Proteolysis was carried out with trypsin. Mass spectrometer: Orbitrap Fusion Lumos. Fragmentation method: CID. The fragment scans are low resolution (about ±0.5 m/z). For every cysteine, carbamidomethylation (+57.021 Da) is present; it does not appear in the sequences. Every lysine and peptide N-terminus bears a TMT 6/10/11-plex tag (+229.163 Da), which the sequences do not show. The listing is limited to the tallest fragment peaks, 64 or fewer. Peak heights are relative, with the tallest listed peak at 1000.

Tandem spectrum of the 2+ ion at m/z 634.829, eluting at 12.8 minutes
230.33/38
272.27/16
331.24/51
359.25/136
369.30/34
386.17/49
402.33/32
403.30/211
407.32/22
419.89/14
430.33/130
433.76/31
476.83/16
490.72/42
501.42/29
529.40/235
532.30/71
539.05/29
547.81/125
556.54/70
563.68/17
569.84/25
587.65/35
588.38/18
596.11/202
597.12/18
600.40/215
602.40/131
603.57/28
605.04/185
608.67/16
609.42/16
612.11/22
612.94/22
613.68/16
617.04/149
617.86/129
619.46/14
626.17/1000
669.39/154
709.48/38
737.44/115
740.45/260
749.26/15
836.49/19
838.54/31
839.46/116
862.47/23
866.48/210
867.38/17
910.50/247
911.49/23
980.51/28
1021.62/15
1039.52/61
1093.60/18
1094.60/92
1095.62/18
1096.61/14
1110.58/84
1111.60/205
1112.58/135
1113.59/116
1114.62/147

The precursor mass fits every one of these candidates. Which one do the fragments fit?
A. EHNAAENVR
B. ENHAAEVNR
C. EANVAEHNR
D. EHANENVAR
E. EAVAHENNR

The answer is EAVAHENNR, option E. b and y ion matches: 5 for A, 7 for B, 10 for C, 6 for D and 19 for E.

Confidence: very strong, 99%
Identified fragments: [(331.24, "a1"), (359.25, "b1"), (369.30, "b5 2+"), (386.17, "y3-NH3"), (402.33, "a2"), (403.30, "y3"), (430.33, "b2"), (433.76, "b6 2+"), (501.42, "a3"), (529.40, "b3"), (532.30, "y4"), (547.81, "b8 2+"), (600.40, "b4"), (626.17, "parent-H2O 2+"), (669.39, "y5"), (709.48, "a5"), (737.44, "b5"), (740.45, "y6"), (838.54, "a6"), (839.46, "y7"), (866.48, "b6"), (867.38, "b6 iso1"), (910.50, "y8"), (911.49, "y8 iso1"), (980.51, "b7"), (1094.60, "b8"), (1095.62, "b8 iso1")]